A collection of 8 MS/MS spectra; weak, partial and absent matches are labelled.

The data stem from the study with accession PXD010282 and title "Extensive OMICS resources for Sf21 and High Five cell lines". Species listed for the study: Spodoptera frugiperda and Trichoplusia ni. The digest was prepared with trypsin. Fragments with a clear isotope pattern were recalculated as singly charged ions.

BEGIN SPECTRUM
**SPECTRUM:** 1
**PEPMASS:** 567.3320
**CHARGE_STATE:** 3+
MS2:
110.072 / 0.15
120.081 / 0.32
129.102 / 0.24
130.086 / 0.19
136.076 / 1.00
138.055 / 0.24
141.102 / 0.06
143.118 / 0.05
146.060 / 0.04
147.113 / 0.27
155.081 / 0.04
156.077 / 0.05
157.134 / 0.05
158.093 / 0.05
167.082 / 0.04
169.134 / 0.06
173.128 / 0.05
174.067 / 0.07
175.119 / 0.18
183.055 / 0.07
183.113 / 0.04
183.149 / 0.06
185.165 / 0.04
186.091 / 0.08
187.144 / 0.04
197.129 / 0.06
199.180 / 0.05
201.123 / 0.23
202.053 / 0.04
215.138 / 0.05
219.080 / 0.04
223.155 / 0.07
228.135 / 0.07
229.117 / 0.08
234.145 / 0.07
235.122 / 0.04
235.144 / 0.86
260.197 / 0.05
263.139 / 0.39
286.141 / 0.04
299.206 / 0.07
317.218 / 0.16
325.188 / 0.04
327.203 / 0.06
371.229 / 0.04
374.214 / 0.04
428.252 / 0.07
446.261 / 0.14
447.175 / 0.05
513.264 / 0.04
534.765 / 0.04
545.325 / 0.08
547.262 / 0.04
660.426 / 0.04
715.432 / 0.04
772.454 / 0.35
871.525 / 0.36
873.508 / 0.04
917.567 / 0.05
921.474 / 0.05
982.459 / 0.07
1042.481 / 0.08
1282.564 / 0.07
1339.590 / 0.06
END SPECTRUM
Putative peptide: no reliable match

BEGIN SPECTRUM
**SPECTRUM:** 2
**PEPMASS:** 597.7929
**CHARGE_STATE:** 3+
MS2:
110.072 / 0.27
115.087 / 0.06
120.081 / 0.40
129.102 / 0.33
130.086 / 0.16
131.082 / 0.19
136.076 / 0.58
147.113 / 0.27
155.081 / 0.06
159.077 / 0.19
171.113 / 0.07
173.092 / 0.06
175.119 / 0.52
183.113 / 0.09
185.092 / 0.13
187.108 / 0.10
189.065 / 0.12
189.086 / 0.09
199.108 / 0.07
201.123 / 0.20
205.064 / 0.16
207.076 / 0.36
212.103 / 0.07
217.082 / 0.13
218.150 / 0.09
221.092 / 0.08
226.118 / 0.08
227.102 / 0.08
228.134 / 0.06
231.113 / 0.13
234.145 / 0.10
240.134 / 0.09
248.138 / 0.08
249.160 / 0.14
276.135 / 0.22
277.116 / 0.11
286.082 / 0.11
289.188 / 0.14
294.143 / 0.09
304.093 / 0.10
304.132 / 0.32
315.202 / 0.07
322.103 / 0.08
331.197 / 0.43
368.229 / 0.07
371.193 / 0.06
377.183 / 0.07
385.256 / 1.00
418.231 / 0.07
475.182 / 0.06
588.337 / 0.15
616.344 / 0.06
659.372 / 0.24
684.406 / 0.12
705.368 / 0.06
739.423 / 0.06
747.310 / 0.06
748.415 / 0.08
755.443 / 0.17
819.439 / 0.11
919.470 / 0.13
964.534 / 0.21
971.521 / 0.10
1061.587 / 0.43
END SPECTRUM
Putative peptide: unidentified

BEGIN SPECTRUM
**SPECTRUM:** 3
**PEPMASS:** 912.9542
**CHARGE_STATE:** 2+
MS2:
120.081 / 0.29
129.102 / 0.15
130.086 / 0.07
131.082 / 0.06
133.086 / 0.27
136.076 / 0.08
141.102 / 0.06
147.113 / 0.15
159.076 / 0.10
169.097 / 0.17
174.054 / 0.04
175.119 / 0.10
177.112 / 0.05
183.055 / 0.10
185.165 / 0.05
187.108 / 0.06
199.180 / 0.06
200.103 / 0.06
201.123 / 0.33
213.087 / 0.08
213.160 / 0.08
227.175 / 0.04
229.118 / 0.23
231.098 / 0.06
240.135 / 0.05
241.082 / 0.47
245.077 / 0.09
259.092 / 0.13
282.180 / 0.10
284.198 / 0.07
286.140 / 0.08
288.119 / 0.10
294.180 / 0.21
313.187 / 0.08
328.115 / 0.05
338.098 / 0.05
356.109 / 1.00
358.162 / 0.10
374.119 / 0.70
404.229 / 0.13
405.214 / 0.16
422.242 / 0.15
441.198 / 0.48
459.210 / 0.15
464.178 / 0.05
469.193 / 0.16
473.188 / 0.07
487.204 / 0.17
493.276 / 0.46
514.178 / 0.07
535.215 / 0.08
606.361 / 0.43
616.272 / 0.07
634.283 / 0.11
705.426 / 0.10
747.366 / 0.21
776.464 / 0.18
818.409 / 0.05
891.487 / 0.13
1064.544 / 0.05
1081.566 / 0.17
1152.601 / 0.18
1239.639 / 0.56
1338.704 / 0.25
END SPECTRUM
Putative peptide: no confident match

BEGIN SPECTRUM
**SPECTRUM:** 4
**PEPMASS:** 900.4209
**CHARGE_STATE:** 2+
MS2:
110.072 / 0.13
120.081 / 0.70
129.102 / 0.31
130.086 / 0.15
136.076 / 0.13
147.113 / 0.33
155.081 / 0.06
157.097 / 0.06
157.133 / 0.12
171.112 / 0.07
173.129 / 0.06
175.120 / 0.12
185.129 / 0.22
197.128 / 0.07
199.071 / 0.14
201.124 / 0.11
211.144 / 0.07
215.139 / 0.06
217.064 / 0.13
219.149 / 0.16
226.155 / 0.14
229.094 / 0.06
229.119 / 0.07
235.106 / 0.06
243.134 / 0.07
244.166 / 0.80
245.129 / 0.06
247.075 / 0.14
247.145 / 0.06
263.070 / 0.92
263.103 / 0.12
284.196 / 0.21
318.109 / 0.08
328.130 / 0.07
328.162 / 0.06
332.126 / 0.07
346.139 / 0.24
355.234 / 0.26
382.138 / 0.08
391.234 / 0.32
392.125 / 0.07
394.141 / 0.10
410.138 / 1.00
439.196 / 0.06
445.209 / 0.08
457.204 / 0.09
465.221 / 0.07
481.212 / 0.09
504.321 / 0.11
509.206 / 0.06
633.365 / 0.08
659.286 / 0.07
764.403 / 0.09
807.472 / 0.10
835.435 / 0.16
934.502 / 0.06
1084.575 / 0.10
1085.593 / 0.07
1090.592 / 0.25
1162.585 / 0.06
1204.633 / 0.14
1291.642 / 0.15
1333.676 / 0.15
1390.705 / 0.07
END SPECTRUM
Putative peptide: MYDPATGSISC[+57.0215]YIPPK (0.40)
Ions assigned: 129.102: y1-H2O, 130.086: y1-NH3, 136.076: Imm-Y, 147.113: y1, 226.155: y2-H2O, 244.166: y2, 382.138: a3, 392.125: b3-H2O, 410.138: b3, 1390.705: y13

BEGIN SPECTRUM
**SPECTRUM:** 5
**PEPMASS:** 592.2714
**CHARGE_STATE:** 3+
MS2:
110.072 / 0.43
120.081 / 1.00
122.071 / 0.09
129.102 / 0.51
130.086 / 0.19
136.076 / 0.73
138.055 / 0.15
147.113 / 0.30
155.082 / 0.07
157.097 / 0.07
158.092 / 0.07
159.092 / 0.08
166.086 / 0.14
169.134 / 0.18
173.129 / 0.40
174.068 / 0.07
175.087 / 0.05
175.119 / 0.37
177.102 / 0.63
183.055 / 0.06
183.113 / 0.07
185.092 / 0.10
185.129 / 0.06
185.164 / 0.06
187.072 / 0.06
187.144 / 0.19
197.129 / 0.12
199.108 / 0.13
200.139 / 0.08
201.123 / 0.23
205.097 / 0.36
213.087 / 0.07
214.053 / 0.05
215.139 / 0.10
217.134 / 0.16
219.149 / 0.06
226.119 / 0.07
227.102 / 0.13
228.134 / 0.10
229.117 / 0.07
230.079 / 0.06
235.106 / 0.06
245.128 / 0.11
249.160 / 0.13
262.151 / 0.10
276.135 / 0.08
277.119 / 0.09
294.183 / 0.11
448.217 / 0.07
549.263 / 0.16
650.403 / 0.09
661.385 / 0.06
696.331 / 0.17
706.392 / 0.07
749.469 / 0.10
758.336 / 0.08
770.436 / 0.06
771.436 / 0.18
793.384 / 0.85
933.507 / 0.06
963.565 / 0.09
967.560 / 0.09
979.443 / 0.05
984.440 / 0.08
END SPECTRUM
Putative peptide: unidentified

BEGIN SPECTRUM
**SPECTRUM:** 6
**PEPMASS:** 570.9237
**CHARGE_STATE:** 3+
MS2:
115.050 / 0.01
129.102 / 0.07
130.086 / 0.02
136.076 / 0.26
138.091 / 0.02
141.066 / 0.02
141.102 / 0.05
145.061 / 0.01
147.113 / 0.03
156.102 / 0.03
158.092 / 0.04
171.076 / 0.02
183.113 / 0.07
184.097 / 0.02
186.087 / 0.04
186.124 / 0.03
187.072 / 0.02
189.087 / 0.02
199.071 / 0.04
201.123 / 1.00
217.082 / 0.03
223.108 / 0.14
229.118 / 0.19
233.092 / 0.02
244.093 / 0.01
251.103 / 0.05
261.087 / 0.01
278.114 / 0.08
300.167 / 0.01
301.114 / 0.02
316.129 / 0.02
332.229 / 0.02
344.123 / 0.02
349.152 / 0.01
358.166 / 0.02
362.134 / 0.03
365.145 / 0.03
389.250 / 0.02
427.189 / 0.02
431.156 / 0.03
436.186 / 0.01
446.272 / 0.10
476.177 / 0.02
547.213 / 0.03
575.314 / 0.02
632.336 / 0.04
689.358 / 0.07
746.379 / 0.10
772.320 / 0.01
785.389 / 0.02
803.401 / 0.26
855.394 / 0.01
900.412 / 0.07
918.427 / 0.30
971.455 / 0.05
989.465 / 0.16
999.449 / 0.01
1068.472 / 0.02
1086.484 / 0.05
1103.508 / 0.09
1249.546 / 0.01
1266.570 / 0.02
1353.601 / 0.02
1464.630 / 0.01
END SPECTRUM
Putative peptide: not identified

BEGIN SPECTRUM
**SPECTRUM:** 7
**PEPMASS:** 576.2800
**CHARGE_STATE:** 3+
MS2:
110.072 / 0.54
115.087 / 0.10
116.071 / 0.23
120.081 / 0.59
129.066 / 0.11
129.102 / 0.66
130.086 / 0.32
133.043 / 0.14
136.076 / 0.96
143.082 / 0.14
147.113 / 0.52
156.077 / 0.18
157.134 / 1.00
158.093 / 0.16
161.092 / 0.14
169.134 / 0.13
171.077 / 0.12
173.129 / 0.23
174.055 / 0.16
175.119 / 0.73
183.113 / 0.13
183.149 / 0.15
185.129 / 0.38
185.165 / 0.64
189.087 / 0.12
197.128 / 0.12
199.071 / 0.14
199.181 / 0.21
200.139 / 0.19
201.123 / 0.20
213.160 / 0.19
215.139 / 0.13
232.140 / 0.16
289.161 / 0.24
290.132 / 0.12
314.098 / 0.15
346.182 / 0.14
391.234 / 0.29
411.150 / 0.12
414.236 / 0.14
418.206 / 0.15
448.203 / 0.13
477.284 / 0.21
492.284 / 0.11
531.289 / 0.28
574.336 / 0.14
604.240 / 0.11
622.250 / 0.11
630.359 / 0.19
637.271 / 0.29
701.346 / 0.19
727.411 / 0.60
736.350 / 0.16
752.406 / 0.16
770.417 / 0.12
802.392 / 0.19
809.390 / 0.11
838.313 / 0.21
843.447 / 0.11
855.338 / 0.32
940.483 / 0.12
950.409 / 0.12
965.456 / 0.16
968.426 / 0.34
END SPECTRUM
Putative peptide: unidentified

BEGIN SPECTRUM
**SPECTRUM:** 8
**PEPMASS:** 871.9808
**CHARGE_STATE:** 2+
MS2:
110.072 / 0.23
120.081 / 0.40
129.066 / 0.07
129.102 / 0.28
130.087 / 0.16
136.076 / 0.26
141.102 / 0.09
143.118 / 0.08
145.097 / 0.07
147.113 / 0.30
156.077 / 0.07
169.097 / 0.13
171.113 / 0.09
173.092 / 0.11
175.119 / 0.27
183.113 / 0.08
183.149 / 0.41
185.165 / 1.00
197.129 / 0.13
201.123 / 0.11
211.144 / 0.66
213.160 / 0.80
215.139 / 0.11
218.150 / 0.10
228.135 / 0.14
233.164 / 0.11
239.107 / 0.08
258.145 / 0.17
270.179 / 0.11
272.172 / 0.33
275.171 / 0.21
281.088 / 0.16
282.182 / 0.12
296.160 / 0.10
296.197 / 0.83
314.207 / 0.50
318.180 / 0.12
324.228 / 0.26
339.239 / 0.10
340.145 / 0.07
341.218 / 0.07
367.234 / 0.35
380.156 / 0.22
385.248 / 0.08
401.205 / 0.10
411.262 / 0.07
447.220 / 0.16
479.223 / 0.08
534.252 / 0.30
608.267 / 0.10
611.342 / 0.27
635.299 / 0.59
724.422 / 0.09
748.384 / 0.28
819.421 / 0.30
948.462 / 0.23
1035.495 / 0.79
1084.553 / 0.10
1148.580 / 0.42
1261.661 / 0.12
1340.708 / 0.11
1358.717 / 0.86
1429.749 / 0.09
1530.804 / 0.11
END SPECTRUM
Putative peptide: unassigned